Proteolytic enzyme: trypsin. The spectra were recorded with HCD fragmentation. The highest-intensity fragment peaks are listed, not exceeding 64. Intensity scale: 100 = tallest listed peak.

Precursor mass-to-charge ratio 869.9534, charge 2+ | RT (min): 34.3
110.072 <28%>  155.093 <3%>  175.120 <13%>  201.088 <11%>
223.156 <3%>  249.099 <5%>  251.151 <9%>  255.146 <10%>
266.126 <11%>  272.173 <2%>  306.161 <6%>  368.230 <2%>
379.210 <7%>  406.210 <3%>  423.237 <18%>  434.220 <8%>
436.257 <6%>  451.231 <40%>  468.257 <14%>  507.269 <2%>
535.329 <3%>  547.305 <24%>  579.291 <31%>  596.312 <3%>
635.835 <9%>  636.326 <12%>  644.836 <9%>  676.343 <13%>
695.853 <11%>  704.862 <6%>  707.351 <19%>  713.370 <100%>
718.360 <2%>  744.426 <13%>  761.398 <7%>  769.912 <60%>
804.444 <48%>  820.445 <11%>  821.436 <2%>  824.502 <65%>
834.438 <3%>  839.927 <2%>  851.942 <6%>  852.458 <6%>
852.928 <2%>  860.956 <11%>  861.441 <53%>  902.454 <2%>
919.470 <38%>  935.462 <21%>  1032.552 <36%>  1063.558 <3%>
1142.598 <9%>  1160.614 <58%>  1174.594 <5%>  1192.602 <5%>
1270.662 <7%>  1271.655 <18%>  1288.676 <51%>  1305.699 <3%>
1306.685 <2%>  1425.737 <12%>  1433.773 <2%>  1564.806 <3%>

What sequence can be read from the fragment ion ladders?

In neutral form, the 2+ precursor at m/z 869.9534 has a mass of 1737.892 Da.

For the y series, read from the C-terminus and start from water plus a proton (19.018):
y1 175.120: +156.102 = R
y2 306.161: +131.041 = M
y3 434.220: +128.059 = Q
y4 547.305: +113.085 = L/I
y5 676.343: +129.038 = E
y6 804.444: +128.101 = K
y7 919.470: +115.026 = D
y8 1032.552: +113.082 = L/I
y9 1160.614: +128.062 = Q
y10 1288.676: +128.062 = Q
y11 1425.737: +137.061 = H
Last y -> MH+ (whole peptide): 313.16 = a gap (residues unknown)

The b series is read from the N-terminus and starts from a proton (1.007):
b2 201.088: +200.081 = a gap that could be A + E
b4 451.231: +250.143 = a gap that could be H + L/I
b5 579.291: +128.060 = Q
b6 707.351: +128.060 = Q
b8 935.462: +228.111 = a gap that could be D + L/I, or E + V, or M + P
b9 1063.558: +128.096 = K
b10 1192.602: +129.044 = E

Across the two ladders, b 201.088 to the complement of y 1425.737: 113.08 = L/I

These steps get as far as <gap 200.081>LHQQLDKELQMR, leaving the gaps open. Mass does not tell L from I, so L stands for either.

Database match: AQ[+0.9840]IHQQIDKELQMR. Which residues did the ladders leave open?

- AQ[+0.9840]: calculated 200.080, observed 200.081
Total: 1737.883 Da calculated, 1737.892 Da from the precursor.

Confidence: 99%
Peak labels: H immonium at 110.072; y1 at 175.120; b2 at 201.088; internal-IH-CO at 223.156; internal-IH at 251.151; internal-HQ at 266.126; y2 at 306.161; internal-IHQ at 379.210; a4 at 423.237; y3 at 434.220; b4 at 451.231; internal-IHQQ at 507.269; y4 at 547.305; b5 at 579.291; y10-H2O^2 at 635.835; y10-NH3^2 at 636.326; y10^2 at 644.836; y5 at 676.343; y11-NH3^2 at 704.862; b6 at 707.351; y11^2 at 713.370; y12-NH3^2 at 761.398; y12^2 at 769.912; y6 at 804.444; y13^2 at 834.438; prec-H2O^2 at 860.956; prec-NH3^2 at 861.441; y7 at 919.470; b8 at 935.462; y8 at 1032.552; b9 at 1063.558; y9-H2O at 1142.598; y9 at 1160.614; b10-H2O at 1174.594; b10 at 1192.602; y10-H2O at 1270.662; y10-NH3 at 1271.655; y10 at 1288.676; y11 at 1425.737